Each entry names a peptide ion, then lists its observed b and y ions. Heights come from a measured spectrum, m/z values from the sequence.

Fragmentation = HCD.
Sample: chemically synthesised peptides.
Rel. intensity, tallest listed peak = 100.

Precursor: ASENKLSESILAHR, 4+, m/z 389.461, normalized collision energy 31
Masse 156.59 Int. 2 "y_2^2+"
Masse 159.08 Int. 13 "b_2"
Masse 175.12 Int. 35 "y_1"
Masse 192.11 Int. 5 "y_3^2+"
Masse 248.65 Int. 15 "y_4^2+"
Masse 305.20 Int. 2 "y_5^2+"
Masse 312.18 Int. 22 "y_2"
Masse 348.71 Int. 4 "y_6^2+"
Masse 383.21 Int. 85 "y_3"
Masse 456.75 Int. 2 "y_8^2+"
Masse 496.30 Int. 100 "y_4"
Masse 577.34 Int. 2 "y_10^2+"
Masse 609.38 Int. 16 "y_5"
Masse 634.36 Int. 1 "y_11^2+"
Masse 696.42 Int. 19 "y_6"
Masse 912.49 Int. 9 "y_8"
Masse 1025.57 Int. 2 "y_9"

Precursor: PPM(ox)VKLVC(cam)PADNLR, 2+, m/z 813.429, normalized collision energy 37
Masse 175.12 Int. 28 "y_1"
Masse 195.11 Int. 12 "b_2"
Masse 288.20 Int. 4 "y_2"
Masse 342.15 Int. 15 "b_3"
Masse 402.25 Int. 64 "y_3"
Masse 441.22 Int. 5 "b_4"
Masse 517.27 Int. 5 "y_4"
Masse 569.31 Int. 4 "b_5"
Masse 588.31 Int. 3 "y_5"
Masse 593.32 Int. 12 "y_10^2+"
Masse 685.36 Int. 44 "y_6"
Masse 764.90 Int. 11 "y_13^2+"
Masse 845.39 Int. 79 "y_7"
Masse 944.46 Int. 85 "y_8"
Masse 1057.55 Int. 100 "y_9"
Masse 1185.64 Int. 53 "y_10"
Masse 1284.71 Int. 29 "y_11"

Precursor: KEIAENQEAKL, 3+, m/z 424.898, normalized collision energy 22
Masse 132.10 Int. 25 "y_1"
Masse 221.64 Int. 7 "b_4^2+"
Masse 258.14 Int. 7 "b_2"
Masse 260.20 Int. 27 "y_2"
Masse 286.16 Int. 17 "b_5^2+"
Masse 294.67 Int. 10 "y_5^2+"
Masse 331.23 Int. 76 "y_3"
Masse 343.18 Int. 30 "b_6^2+"
Masse 351.69 Int. 35 "y_6^2+"
Masse 371.23 Int. 79 "b_3"
Masse 407.21 Int. 14 "b_7^2+"
Masse 442.27 Int. 100 "b_4"
Masse 451.73 Int. 2 "y_8^2+"
Masse 460.28 Int. 70 "y_4"
Masse 471.73 Int. 5 "b_8^2+"
Masse 571.31 Int. 92 "b_5"
Masse 588.34 Int. 26 "y_5"
Masse 685.35 Int. 33 "b_6"
Masse 702.38 Int. 21 "y_6"
Masse 813.41 Int. 9 "b_7"
Masse 942.45 Int. 3 "b_8"
Masse 1013.49 Int. 11 "b_9"

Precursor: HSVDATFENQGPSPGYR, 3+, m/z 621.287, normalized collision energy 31
Masse 175.12 Int. 11 "y_1"
Masse 225.10 Int. 16 "b_2"
Masse 246.63 Int. 12 "y_4^2+"
Masse 290.15 Int. 1 "y_5^2+"
Masse 324.17 Int. 4 "b_3"
Masse 338.18 Int. 3 "y_2"
Masse 338.67 Int. 9 "y_6^2+"
Masse 367.19 Int. 2 "y_7^2+"
Masse 395.20 Int. 5 "y_3"
Masse 431.21 Int. 2 "y_8^2+"
Masse 439.19 Int. 9 "b_4"
Masse 444.20 Int. 3 "b_8^2+"
Masse 492.26 Int. 52 "y_4"
Masse 501.22 Int. 4 "b_9^2+"
Masse 510.23 Int. 16 "b_5"
Masse 565.25 Int. 6 "b_10^2+"
Masse 579.29 Int. 14 "y_5"
Masse 593.76 Int. 6 "b_11^2+"
Masse 611.28 Int. 34 "b_6"
Masse 642.29 Int. 2 "b_12^2+"
Masse 676.34 Int. 72 "y_6"
Masse 712.33 Int. 3 "y_13^2+"
Masse 733.36 Int. 100 "y_7"
Masse 758.35 Int. 23 "b_7"
Masse 861.42 Int. 12 "y_8"
Masse 887.39 Int. 23 "b_8"
Masse 975.46 Int. 13 "y_9"
Masse 1001.43 Int. 7 "b_9"
Masse 1104.51 Int. 3 "y_10"
Masse 1129.49 Int. 7 "b_10"
Masse 1186.51 Int. 4 "b_11"